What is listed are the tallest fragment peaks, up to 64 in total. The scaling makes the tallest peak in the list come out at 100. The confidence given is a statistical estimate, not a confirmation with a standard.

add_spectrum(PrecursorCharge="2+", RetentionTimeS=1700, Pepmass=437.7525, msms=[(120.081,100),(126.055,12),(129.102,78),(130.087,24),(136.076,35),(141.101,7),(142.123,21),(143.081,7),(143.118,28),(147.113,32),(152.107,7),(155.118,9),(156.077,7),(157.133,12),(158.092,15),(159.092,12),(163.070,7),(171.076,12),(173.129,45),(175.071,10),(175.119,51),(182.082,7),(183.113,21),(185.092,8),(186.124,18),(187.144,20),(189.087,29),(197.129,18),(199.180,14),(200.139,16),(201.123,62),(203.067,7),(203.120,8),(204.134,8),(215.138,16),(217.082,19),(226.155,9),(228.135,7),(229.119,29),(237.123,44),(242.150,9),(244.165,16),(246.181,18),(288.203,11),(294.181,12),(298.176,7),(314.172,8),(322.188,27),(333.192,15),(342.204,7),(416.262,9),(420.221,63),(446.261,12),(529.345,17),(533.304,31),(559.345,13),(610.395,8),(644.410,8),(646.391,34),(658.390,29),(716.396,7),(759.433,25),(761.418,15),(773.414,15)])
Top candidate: LDLITSGR (almost certain)
Mods: none; Molecular formula: C37H67N11O13; Explained intensity: 23%; Order not fixed by the main ion series: T5-G7
Peak identities:
y1-17: 158.092
y1: 175.119
a2: 201.123
b2: 229.119
b3: 342.204
y4: 420.221
y5: 533.304
y6: 646.391
y7: 761.418
Likely interfering peptide: LTELQLR [z=2] - b2 215.138, y2 288.203, y3 416.262, y4 529.345, y5 658.390, y6 759.433

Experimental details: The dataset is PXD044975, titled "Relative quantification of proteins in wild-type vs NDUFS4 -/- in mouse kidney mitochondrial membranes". This one is from Mus musculus. Sample conditions: material: kidney mitochondrial membranes; genotype: wild type; health: healthy; time: age 4-5 weeks. Proteins were digested with trypsin. MS instrument: Q Exactive HF | fragmentation: HCD.